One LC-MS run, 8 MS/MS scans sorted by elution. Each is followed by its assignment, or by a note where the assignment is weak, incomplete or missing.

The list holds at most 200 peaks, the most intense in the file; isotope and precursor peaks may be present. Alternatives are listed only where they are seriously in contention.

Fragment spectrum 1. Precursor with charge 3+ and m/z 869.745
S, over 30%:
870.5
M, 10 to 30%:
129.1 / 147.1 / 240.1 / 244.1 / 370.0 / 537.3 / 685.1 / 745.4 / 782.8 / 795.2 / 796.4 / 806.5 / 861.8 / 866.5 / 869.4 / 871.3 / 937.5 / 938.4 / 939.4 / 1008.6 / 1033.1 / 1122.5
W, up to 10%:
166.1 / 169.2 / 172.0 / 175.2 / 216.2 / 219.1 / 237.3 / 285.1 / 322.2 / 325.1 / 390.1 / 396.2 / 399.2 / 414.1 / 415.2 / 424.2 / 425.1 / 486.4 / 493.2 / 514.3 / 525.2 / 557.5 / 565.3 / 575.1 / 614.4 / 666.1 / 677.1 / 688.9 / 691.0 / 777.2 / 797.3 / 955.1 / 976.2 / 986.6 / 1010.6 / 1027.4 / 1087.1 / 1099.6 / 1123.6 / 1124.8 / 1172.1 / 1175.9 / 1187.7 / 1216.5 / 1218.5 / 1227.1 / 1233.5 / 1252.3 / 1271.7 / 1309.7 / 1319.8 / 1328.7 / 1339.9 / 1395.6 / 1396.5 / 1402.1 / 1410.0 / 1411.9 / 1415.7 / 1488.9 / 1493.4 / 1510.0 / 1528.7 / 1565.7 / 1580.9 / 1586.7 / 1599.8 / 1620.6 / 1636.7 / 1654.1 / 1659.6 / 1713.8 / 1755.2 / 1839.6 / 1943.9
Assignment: GNLEKPASTEAN[Deamidated]GSQNAAAEELYNK (65%); else GNLEKPASTEANGSQN[Deamidated]AAAEELYNK (25%); else GNLEKPASTEANGSQ[Deamidated]NAAAEELYNK (10%)
Matched peaks (best match): y1-H2O (129.1), y8 (937.5), y4 (537.3), y7 (866.5), y9 (1008.6), y6 (795.2), y1 (147.1), y10 (1122.5), b10 (1027.4), b4 (414.1), y3 (424.2), b3 (285.1), y10 iso1 (1123.6), y5 (666.1), y19-H2O^2+ (976.2), b8^2+ (399.2), y23^2+ (1218.5), b2 (172.0), b4-H2O (396.2), y11-NH3 (1233.5), b16 (1599.8), y15 (1580.9), a18 (1713.8)

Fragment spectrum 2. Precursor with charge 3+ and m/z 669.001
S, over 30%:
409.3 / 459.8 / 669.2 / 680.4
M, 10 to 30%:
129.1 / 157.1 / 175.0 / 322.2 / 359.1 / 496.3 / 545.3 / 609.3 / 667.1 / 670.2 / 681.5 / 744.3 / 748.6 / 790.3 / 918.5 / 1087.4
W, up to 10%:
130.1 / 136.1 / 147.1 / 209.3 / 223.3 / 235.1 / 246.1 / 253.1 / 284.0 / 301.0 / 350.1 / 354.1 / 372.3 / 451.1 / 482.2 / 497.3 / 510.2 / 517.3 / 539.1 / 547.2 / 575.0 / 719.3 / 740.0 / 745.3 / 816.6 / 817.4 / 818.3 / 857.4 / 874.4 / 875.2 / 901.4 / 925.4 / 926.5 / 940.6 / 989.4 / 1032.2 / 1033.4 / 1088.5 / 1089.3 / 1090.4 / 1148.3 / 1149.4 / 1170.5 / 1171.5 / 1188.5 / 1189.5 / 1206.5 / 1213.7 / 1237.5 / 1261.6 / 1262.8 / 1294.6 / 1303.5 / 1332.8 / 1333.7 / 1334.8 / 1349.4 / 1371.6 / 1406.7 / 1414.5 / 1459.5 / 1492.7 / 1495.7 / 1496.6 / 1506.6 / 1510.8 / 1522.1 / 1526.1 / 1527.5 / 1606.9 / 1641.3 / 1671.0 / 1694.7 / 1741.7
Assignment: GVTDHYALDDTHALHLAR (99%)
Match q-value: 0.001
Residues whose order the peaks leave open: G1-V2
Matched peaks: y6 (680.4), y8^2+ (459.8), y7^2+ (409.3), y5 (609.3), a2 (129.1), y4 (496.3), y13^2+ (748.6), y14^3+ (545.3), y1 (175.0), b7 (744.3), y3 (359.1), b10 (1087.4), y8 (918.5), b2 (157.1), a5 (482.2), y7 (817.4), y9^2+ (517.3), y4 iso1 (497.3), b10 iso1 (1088.5), b5 (510.2), y15^2+ (874.4), b11-H2O (1170.5), y16^2+ (925.4), immonium Y (136.1), b7 iso1 (745.3), y10^2+ (575.0), b8 (857.4), y2 (246.1), y9 (1033.4), y12 (1332.8), y8-NH3 (901.4), b11 (1188.5), y11 (1261.6), y12 iso1 (1333.7), b11-H2O iso1 (1171.5), y11 iso1 (1262.8), y13 (1495.7)

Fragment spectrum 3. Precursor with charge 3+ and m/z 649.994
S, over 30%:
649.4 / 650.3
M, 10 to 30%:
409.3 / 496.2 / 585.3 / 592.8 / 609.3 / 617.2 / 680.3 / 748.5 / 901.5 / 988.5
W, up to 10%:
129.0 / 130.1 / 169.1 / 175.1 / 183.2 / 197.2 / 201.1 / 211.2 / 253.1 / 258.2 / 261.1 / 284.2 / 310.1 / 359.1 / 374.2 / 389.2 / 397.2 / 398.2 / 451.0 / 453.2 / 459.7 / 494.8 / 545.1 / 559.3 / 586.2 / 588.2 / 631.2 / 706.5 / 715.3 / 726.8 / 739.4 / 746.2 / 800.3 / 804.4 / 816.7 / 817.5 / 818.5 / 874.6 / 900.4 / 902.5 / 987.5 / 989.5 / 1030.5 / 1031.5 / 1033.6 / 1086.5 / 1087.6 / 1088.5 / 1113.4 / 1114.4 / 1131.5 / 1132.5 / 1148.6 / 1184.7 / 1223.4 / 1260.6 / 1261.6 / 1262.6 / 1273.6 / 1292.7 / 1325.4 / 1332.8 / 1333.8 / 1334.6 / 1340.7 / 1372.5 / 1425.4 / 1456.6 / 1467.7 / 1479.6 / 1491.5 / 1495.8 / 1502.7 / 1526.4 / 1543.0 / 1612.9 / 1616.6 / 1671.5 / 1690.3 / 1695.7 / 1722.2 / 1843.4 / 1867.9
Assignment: VTDHYALDDTHALHLAR (99%)
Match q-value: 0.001
Residues whose order the peaks leave open: L15-A16
Matched peaks: y6 (680.3), y5 (609.3), y13^2+ (748.5), y7^2+ (409.3), y4 (496.2), y16^3+ (617.2), y8^2+ (459.7), y14^3+ (545.1), y11^2+ (631.2), y1 (175.1), y7 (817.5), b4 (453.2), y8-H2O^2+ (451.0), b2-H2O (183.2), y3 (359.1), a5 (588.2), b2 (201.1), b9 (1030.5), y15^2+ (874.6), b10 (1131.5), b7 (800.3), y14^2+ (816.7), b13^2+ (726.8), b10-H2O (1113.4), y13-H2O^2+ (739.4), y10 (1148.6), y7 iso1 (818.5), b10-H2O iso1 (1114.4), y9 (1033.6), y12 (1332.8), b10 iso1 (1132.5), b9 iso1 (1031.5), y11 (1261.6), y13 (1495.8), y12 iso1 (1333.8)

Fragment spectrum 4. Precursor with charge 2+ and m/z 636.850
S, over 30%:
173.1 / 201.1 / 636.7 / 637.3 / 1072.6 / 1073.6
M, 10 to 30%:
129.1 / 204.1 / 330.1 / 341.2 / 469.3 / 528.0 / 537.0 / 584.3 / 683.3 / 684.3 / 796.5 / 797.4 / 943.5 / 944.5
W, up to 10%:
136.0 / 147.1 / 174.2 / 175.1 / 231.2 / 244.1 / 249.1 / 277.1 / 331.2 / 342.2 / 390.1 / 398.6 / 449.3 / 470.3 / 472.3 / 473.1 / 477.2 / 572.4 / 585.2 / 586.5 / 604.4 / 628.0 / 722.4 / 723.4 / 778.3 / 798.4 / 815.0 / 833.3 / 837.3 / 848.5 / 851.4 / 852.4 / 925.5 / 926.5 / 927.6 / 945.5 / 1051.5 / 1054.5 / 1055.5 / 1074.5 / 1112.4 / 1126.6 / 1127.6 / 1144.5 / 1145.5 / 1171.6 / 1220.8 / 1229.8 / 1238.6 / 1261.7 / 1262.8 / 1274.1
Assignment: TVEFLVDKHGK (99%)
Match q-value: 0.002
Residues whose order the peaks leave open: none
Matched peaks: a2 (173.1), b2 (201.1), y9 (1072.6), y6 (683.3), y9^2+ (537.0), y3 (341.2), y8 (943.5), y7 (796.5), b3 (330.1), y4 (469.3), y9-H2O^2+ (528.0), y5 (584.3), y1-H2O (129.1), y2 (204.1), y7 iso1 (797.4), y6 iso1 (684.3), y9-H2O (1054.5), y8^2+ (472.3), y10^2+ (586.5), b9-H2O (1051.5), precursor-H2O^2+ (628.0), b4 (477.2), y5 iso1 (585.2), b5-H2O (572.4), y4 iso1 (470.3), y8-NH3 (926.5), y1 (147.1), y7^2+ (398.6), a4 (449.3), y8-NH3 iso1 (927.6), b10 (1126.6)

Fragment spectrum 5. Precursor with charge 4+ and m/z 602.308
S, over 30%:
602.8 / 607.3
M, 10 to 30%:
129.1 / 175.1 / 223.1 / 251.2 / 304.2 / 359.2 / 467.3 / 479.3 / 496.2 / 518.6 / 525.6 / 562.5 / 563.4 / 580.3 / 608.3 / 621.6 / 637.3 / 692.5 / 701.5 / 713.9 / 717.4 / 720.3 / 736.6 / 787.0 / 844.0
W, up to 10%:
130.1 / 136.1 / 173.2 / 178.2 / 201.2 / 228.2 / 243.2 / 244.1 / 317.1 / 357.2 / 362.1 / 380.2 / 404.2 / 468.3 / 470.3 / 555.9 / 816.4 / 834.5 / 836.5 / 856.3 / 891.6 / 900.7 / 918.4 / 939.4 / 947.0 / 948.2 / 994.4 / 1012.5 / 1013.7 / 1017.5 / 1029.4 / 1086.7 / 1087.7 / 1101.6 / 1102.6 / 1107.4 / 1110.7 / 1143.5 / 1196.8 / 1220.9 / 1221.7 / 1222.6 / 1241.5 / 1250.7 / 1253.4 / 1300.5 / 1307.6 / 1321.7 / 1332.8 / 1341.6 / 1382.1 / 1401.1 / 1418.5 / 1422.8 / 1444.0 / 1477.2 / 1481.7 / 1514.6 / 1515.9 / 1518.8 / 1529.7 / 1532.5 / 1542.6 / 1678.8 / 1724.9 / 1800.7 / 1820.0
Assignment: none found

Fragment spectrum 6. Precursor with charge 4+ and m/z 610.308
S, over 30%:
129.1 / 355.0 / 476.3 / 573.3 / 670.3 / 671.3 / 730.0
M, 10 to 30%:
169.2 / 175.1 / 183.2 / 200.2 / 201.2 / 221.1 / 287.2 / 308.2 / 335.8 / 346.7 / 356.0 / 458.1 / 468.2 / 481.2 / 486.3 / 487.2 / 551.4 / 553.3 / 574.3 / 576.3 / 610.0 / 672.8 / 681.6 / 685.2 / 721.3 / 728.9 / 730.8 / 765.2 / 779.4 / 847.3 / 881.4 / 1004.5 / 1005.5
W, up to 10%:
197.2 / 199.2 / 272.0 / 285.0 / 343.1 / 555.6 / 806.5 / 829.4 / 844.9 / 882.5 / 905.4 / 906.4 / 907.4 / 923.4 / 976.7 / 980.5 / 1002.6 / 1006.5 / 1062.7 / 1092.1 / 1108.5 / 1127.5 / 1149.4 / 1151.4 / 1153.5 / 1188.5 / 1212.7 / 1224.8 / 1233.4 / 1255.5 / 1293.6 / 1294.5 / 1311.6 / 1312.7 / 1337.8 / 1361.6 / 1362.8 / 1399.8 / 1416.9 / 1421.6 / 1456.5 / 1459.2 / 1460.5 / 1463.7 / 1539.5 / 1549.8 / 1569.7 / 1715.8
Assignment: AKPSSVDPVVPPIPMNDPPPGFR with an aluminium ion in place of three protons (+23.958 Da) (unlocalised) (90%)
Matched peaks: y13^2+ (730.0), y6 (670.3), y4 (476.3), y6 iso1 (671.3), y5 (573.3), y6^2+ (335.8), b9 (881.4), y5^2+ (287.2), y10^2+ (576.3), b2 (200.2), y12^2+ (681.6), b7 (685.2), y14^2+ (779.4), b6-NH3 (553.3), y5 iso1 (574.3), b2-NH3 (183.2), y1 (175.1), y8-H2O (905.4), b9 iso1 (882.5), y15^2+ (829.4), b16-H2O^2+ (806.5), b7^2+ (343.1), y10 (1151.4), b10 (980.5), y8 (923.4), y20-H2O^2+ (1062.7), y12 iso1 (1362.8), y12 (1361.6)

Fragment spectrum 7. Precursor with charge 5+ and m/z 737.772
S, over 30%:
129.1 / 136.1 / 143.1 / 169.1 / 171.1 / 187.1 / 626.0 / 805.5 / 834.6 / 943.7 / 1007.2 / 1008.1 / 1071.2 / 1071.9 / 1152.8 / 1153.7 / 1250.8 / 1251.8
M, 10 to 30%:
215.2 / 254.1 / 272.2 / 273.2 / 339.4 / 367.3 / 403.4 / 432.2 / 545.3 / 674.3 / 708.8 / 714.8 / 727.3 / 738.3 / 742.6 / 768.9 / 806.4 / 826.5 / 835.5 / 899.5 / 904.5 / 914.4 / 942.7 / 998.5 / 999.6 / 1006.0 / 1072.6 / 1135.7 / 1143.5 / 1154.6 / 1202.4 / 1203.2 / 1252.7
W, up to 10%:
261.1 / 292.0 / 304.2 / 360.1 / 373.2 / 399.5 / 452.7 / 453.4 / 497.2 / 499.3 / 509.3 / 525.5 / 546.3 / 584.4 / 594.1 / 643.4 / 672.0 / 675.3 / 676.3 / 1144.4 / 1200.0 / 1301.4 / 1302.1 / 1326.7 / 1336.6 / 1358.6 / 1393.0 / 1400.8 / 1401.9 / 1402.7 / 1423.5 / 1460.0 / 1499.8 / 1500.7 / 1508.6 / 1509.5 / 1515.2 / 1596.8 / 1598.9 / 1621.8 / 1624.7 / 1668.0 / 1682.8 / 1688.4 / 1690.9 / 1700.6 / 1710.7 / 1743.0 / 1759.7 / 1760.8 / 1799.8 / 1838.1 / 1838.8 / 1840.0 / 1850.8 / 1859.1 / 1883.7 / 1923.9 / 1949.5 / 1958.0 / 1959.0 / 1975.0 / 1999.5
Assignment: VATIGTKPDSNTPVYQESYERM[Oxidation]EALVTE[Methyl]LKER (25%); else VATIGTKPDSNTPVYQESYE[Methyl]RM[Oxidation]EALVTELKER (15%); else VATIGTKPDSNTPVYQESYER[Methyl]M[Oxidation]EALVTELKER (15%); else VATIGTKPDSNTPVYQESYERM[Oxidation]E[Methyl]ALVTELKER (15%)
Matched peaks (best match): y18^2+ (1152.8), y16^2+ (1007.2), y17^2+ (1071.2), y20^2+ (1250.8), b2 (171.1), a2 (143.1), immonium Y (136.1), y15^2+ (942.7), y18^3+ (768.9), b3 (272.2), y9 (1072.6), y4 (545.3), b3-H2O (254.1), y17^3+ (714.8), y19^2+ (1202.4), y3 (432.2), y18-H2O^2+ (1143.5), b4-H2O (367.3), y16^3+ (672.0), y4 iso1 (546.3), a7 (643.4), y21^2+ (1301.4), y2 (304.2), y22^2+ (1358.6)

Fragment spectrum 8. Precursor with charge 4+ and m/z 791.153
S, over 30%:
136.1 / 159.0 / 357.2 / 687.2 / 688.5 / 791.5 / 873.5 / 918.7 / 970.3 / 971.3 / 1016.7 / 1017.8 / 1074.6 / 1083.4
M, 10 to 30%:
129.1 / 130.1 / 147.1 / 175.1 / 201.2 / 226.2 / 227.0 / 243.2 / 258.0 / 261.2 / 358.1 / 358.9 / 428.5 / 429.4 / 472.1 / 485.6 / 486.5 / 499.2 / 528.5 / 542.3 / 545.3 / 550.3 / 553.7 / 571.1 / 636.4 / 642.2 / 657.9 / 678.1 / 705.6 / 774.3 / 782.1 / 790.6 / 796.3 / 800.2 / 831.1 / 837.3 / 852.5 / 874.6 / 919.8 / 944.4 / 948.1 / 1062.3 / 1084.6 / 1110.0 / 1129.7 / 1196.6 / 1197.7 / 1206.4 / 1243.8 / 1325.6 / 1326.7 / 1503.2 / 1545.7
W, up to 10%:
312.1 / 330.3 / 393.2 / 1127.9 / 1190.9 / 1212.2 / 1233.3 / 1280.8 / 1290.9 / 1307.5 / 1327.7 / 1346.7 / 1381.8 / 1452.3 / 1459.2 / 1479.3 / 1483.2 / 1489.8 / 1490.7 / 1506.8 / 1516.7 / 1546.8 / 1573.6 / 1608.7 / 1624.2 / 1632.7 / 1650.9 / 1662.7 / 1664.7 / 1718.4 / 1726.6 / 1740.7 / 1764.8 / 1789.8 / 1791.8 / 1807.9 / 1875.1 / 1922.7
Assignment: LGNPTRSEDLIEYGPFKDIAAWSQDPLK with an M+1 precursor (75%)
Matched peaks: y6 (687.2), y27^3+ or b18^2+ (1016.7), y3 (357.2), immonium W (159.0), b10 (1083.4), immonium Y (136.1), y16^2+ (918.7), y7 (873.5), b9 (970.3), y1-H2O (129.1), y8 (944.4), b8-H2O or y15^2+ (837.3), b11 (1196.6), y7 iso1 (874.6), y4 (472.1), b11 iso1 (1197.7), b12 (1325.6), b9^2+ (485.6), b10^2+ (542.3), y1 (147.1), b12 iso1 (1326.7), b14 (1545.7), b12-H2O (1307.5), b14 iso1 (1546.8), b16 (1789.8)

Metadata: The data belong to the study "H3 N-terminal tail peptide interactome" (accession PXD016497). Origin (species): Xenopus laevis. Digestion: trypsin. Precursors were fragmented using HCD; instrument: Orbitrap Fusion. Fragment m/z values are accurate only to about 0.5.